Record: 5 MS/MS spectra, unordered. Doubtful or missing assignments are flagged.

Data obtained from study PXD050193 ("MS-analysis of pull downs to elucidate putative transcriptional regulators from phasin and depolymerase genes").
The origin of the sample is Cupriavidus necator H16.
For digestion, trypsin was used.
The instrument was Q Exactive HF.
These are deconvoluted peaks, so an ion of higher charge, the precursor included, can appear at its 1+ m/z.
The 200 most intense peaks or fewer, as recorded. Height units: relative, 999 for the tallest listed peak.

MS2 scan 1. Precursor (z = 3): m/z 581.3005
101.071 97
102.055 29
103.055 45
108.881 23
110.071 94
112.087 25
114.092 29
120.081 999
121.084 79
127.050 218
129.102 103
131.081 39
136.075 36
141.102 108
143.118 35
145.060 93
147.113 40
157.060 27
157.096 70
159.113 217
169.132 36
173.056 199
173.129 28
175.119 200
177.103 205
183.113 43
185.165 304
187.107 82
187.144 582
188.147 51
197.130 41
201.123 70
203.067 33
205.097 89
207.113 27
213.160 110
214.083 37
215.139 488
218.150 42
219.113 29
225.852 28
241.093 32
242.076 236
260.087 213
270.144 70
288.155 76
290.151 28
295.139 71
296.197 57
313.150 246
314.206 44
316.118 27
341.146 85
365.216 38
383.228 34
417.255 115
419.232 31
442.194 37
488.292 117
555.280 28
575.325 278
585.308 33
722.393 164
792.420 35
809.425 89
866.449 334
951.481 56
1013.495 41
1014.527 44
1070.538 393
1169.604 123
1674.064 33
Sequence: GDSVTLVGFGSFSAGK(+57.02)R
Estimated confidence: 75%
Lower-ranked matches: none close
Neutral mass: 1740.880 Da
Peak labels: 112.087 -> imm R-NH3; 120.081 -> imm F; 121.084 -> imm F M+1; 129.102 -> int. VG-CO; 145.060 -> a2; 157.096 -> int. VG; 159.113 -> int. SV-CO; 173.056 -> b2; 173.129 -> int. VT-CO; 175.119 -> y1; 177.103 -> int. GF-CO; 183.113 -> int. VT-H2O; 185.165 -> int. LV-CO; 187.107 -> int. SV; 187.144 -> int. TL-CO; 188.147 -> int. TL-CO M+1; 197.130 -> int. TL-H2O; 201.123 -> int. VT; 203.067 -> int. DS; 205.097 -> int. GF; 213.160 -> int. LV; 215.139 -> int. TL; 242.076 -> b3-H2O; 260.087 -> b3; 270.144 -> int. SVT-H2O; 288.155 -> int. SVT; 296.197 -> int. VTL-H2O; 314.206 -> int. VTL; 341.146 -> b4-H2O; 417.255 -> y3; 442.194 -> b5-H2O; 488.292 -> y4; 555.280 -> b6-H2O; 575.325 -> y5; 585.308 -> y11++; 722.393 -> y6; 809.425 -> y7; 866.449 -> y8; 1070.538 -> y10; 1169.604 -> y11

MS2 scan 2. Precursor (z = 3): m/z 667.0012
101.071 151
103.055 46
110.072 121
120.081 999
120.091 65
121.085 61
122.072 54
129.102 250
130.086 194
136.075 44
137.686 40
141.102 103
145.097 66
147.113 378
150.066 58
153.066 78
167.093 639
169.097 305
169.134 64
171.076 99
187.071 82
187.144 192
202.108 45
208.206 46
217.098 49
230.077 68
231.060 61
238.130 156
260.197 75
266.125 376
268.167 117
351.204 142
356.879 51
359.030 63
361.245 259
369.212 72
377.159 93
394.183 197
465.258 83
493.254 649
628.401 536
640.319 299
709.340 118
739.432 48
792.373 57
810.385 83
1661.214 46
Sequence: (+57.02)-HAQVFSTADDNQPAVTIK
Estimated confidence: 25%
Lower-ranked matches: H(+57.02)AQVFSTADDNQPAVTIK, probability 10%
The doubt is over which residue is modified.
Neutral mass: 1997.982 Da
Peak labels under the best match: 101.071 -> imm Q; 110.072 -> imm H; 120.081 -> imm F; 121.085 -> imm F M+1; 129.102 -> y1-H2O; 130.086 -> y1-NH3; 141.102 -> int. PA-CO; 147.113 -> y1; 167.093 -> a1; 169.097 -> int. PA; 187.071 -> int. AD; 230.077 -> int. DN; 231.060 -> int. DD; 238.130 -> a2; 260.197 -> y2; 266.125 -> b2; 268.167 -> int. PAV; 361.245 -> y3; 369.212 -> int. PAVT; 377.159 -> b3-NH3; 394.183 -> b3; 465.258 -> a4; 493.254 -> b4; 628.401 -> y6; 640.319 -> b5; 709.340 -> b6-H2O; 739.432 -> y7-NH3; 810.385 -> b7-H2O

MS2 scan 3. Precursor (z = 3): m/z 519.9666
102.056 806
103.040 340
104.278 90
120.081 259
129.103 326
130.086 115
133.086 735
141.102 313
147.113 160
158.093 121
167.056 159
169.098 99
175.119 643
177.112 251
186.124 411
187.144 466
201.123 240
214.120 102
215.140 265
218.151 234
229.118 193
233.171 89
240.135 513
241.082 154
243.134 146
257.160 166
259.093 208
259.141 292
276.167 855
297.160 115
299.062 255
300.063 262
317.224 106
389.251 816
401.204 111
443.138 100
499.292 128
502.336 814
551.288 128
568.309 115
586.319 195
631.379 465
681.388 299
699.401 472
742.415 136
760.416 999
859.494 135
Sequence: (+57.02)-AKLESLVEELITR
Estimated confidence: 65%
Lower-ranked matches: AK(+57.02)LESLVEELITR, probability 10%
The doubt is over which residue is modified.
Neutral mass: 1556.878 Da
Peak labels under the best match: 102.056 -> imm E; 158.093 -> y1-NH3; 175.119 -> y1; 177.112 -> b3-NH3++; 186.124 -> y3-H2O++; 187.144 -> int. IT-CO; 201.123 -> int. SL; 215.140 -> int. IT; 229.118 -> int. VE; 240.135 -> b2-NH3; 241.082 -> int. EE-H2O; 243.134 -> int. LE; 257.160 -> b2; 259.093 -> int. EE; 259.141 -> y2-NH3; 276.167 -> y2; 389.251 -> y3; 499.292 -> b4; 502.336 -> y4; 568.309 -> b5-H2O; 586.319 -> b5; 631.379 -> y5; 681.388 -> b6-H2O; 699.401 -> b6; 742.415 -> y6-H2O; 760.416 -> y6; 859.494 -> y7

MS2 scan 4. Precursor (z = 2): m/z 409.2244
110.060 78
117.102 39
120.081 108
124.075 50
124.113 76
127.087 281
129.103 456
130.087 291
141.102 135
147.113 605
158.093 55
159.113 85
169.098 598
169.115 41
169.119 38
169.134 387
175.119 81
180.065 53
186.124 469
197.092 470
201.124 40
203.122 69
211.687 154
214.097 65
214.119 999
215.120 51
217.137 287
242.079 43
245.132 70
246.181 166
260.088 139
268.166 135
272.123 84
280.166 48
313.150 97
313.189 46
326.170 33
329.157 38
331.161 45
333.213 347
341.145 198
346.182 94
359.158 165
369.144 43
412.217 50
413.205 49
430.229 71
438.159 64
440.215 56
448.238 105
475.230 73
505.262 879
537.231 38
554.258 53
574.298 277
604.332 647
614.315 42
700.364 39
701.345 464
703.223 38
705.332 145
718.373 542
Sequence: VNVGDSVK
Estimated confidence: 99%
Lower-ranked matches: none close
Precursor mass error: +0.1 ppm | Backbone bonds with an ion: 7 of 7 | Neutral mass: 816.434 Da
Peak labels: 129.103 -> y1-H2O; 130.087 -> y1-NH3; 147.113 -> y1; 186.124 -> a2; 197.092 -> b2-NH3; 214.119 -> b2; 215.120 -> b2 M+1; 242.079 -> int. GDS-H2O; 246.181 -> y2; 260.088 -> int. GDS; 272.123 -> int. VGD; 313.189 -> b3; 333.213 -> y3; 359.158 -> int. VGDS; 430.229 -> y4-H2O; 448.238 -> y4; 505.262 -> y5; 554.258 -> b6-H2O; 604.332 -> y6; 700.364 -> y7-H2O; 701.345 -> y7-NH3; 718.373 -> y7

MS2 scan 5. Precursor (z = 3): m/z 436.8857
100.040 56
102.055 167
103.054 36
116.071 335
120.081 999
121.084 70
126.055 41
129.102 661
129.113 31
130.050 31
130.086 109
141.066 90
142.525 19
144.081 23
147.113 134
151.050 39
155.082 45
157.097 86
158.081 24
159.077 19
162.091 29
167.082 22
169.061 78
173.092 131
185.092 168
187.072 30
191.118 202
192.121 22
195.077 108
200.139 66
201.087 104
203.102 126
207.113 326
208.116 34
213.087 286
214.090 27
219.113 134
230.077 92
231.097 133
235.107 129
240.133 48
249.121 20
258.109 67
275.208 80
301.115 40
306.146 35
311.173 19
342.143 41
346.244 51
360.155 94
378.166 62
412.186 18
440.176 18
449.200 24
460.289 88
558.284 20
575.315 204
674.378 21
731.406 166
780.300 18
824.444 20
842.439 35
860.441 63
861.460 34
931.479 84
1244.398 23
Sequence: (+42.01)-TSFAEGVDNAKK
Estimated confidence: 85%
Lower-ranked matches: none close
Precursor mass error: -0.4 ppm | Backbone bonds with an ion: 10 of 11 | Neutral mass: 1307.635 Da
Peak labels: 102.055 -> imm E; 116.071 -> a1; 120.081 -> imm F; 121.084 -> imm F M+1; 129.102 -> y1-H2O; 130.086 -> y1-NH3; 147.113 -> y1; 157.097 -> int. GV; 159.077 -> int. EG-CO; 169.061 -> int. EG-H2O; 173.092 -> int. AE-CO; 187.072 -> int. EG; 191.118 -> int. FA-CO; 192.121 -> int. FA-CO M+1; 200.139 -> int. AK; 201.087 -> int. AE; 203.102 -> a2; 207.113 -> int. SF-CO; 208.116 -> int. SF-CO M+1; 213.087 -> b2-H2O; 214.090 -> b2-H2O M+1; 219.113 -> int. FA; 230.077 -> int. DN; 231.097 -> b2; 235.107 -> int. SF; 258.109 -> int. AEG; 275.208 -> y2; 301.115 -> int. DNA; 306.146 -> int. SFA; 346.244 -> y3; 360.155 -> b3-H2O; 378.166 -> b3; 449.200 -> b4; 460.289 -> y4; 558.284 -> y5-NH3; 575.315 -> y5; 674.378 -> y6; 731.406 -> y7; 842.439 -> y8-H2O; 860.441 -> y8; 931.479 -> y9